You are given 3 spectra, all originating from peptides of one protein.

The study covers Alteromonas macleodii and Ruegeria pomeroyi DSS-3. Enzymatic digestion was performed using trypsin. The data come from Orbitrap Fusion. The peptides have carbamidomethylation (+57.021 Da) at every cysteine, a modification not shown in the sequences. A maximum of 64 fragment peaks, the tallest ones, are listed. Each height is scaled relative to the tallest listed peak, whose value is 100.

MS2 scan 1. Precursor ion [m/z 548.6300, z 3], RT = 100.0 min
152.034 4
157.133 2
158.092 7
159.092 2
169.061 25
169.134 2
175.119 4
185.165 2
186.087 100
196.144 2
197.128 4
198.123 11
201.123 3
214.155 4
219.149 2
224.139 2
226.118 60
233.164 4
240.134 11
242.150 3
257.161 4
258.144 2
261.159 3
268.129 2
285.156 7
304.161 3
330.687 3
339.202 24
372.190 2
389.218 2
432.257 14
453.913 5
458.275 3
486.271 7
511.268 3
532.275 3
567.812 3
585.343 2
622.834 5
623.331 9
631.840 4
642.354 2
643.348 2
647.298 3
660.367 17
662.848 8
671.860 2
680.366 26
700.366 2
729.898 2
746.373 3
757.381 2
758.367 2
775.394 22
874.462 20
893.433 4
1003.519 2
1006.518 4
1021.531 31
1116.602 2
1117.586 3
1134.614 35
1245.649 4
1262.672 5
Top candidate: ANVPQLFVDLDREK
Match probability: 0.99
Peaks accounted for: 158.092 a2; 169.061 b2-NH3; 169.134 int. VP-CO; 186.087 b2; 197.128 int. VP; 198.123 int. PQ-CO; 214.155 int. QL-CO; 226.118 int. PQ; 233.164 int. LF-CO; 242.150 int. QL; 257.161 a3; 258.144 y2-H2O; 261.159 int. LF; 268.129 b3-NH3; 285.156 b3; 330.687 y5++; 339.202 int. PQL; 389.218 int. QLF; 432.257 y3; 453.913 y11+++; 486.271 int. PQLF; 511.268 y8++; 567.812 y9++; 585.343 int. PQLFV; 622.834 y10-H2O++; 623.331 y10-NH3++; 631.840 y10++; 642.354 y5-H2O; 660.367 y5; 671.860 y11-NH3++; 680.366 y11++; 700.366 int. PQLFVD; 729.898 y12++; 757.381 y6-H2O; 758.367 y6-NH3; 775.394 y6; 874.462 y7; 1003.519 y8-H2O; 1021.531 y8; 1116.602 y9-H2O; 1117.586 y9-NH3; 1134.614 y9; 1245.649 y10-NH3; 1262.672 y10

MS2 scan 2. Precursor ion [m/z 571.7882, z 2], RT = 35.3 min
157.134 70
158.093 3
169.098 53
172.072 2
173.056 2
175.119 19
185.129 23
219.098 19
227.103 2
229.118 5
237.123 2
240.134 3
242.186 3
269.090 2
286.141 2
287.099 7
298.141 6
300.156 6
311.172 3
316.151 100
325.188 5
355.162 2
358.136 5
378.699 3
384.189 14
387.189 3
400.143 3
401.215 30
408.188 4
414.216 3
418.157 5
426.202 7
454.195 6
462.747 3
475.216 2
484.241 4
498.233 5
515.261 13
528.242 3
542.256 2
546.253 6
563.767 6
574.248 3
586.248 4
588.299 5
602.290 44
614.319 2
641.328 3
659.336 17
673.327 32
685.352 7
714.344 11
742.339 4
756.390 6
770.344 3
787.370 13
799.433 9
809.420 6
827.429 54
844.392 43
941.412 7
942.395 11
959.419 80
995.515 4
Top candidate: IKGSSDAPAPAE
Match probability: 0.99
Peaks accounted for: 219.098 y2; 240.134 int. APA; 242.186 b2; 286.141 b6-NH3++; 298.141 y3-H2O; 316.151 y3; 355.162 int. DAPA; 378.699 b8++; 387.189 y4; 414.216 b9++; 462.747 b10++; 484.241 y5; 588.299 b6; 641.328 b7-H2O; 659.336 b7; 756.390 b8; 799.433 a9; 809.420 b9-H2O; 827.429 b9; 995.515 b11
Looks chimeric with: ALDGNASNPER [z=2] - 175.119 y1; 185.129 b2; 300.156 b3; 401.215 y3; 515.261 y4; 542.256 b6; 602.290 y5; 673.327 y6; 787.370 y7; 844.392 y8; 959.419 y9

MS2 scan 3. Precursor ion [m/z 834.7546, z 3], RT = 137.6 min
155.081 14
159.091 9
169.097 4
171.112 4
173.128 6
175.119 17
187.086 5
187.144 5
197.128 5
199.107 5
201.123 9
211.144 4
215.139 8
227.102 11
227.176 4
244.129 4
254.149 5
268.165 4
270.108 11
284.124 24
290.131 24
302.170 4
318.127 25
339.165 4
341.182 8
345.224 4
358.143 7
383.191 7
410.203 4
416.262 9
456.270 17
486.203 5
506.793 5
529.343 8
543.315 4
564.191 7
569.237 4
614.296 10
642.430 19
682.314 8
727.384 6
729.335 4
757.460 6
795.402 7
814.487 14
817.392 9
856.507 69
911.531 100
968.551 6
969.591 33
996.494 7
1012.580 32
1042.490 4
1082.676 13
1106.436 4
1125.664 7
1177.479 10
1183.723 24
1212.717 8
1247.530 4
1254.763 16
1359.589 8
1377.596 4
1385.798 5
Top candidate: MWMDPDKMAALSITPGDLIAAVR
Match probability: 0.99
Peaks accounted for: 159.091 imm W; 171.112 int. AV; 173.128 int. LS-CO; 175.119 y1; 187.144 int. IT-CO; 197.128 int. IT-H2O; 199.107 int. TP; 201.123 int. LS; 215.139 int. IT; 227.176 int. LI; 244.129 int. DK; 270.108 int. PGD; 290.131 a2; 302.170 int. SIT; 318.127 b2; 341.182 int. PDK; 345.224 y3; 383.191 int. PGDL; 416.262 y4; 456.270 y9++; 506.793 y10++; 529.343 y5; 564.191 b4; 614.296 int. PDKMAA; 642.430 y6; 757.460 y7; 814.487 y8; 911.531 y9; 1012.580 y10; 1106.436 b9; 1125.664 y11; 1177.479 b10; 1359.589 b12-H2O; 1377.596 b12
Looks chimeric with: GPEMATLLPLMQVIR [z=2] - 155.081 b2; 284.124 b3; 486.203 b5; 856.507 y7; 969.591 y8; 1082.676 y9; 1183.723 y10; 1254.763 y11; 1385.798 y12

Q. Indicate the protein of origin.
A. Efflux pump membrane transporter (SPO1397, Q5LTL7, Ruegeria pomeroyi).

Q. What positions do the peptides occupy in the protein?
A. MWMDPDKMAALSITPGDLIAAVR (188-210), ANVPQLFVDLDREK (717-730), IKGSSDAPAPAE (1031-1042).

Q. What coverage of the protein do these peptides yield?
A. Covered residues: 49/1042 (5%).